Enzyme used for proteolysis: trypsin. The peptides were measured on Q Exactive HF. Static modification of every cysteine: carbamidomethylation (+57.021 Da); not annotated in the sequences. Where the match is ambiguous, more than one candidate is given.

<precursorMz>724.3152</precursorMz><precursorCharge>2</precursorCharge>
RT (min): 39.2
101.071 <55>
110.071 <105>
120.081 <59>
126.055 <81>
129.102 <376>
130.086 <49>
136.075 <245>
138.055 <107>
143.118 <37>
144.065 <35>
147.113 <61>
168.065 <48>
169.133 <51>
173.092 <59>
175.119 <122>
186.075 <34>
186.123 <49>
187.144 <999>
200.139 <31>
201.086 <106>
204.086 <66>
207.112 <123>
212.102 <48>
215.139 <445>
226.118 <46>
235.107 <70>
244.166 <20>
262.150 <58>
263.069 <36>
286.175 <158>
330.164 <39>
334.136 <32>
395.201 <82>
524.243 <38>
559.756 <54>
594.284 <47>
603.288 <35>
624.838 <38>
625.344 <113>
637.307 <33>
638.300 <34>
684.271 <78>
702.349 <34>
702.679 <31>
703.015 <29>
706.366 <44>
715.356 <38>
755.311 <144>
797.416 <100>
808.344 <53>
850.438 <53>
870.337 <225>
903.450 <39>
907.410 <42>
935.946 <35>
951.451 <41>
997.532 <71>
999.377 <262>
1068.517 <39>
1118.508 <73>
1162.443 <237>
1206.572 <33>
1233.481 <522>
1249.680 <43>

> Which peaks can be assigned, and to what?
{"y1": 175.119, "y3": 395.201, "y4": 524.243, "y5": 684.271, "y6": 755.311, "y7": 870.337, "y8": 999.377, "y9": 1162.443, "y10": 1233.481, "b2": 215.139, "b3": 286.175, "a2": 187.144, "int. AY-CO": 207.112, "int. AY": 235.107, "immonium Y": 136.075}

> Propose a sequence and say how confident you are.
{"TIAYEDACEGYR": 0.99}

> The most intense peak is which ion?
m/z: 187.144 | Ion: a2 | Description: the first 2 residues (TI), charge 1+, minus CO

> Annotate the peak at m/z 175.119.
The identity of the m/z 175.119 peak is y1: the last residue (R), charge 1+.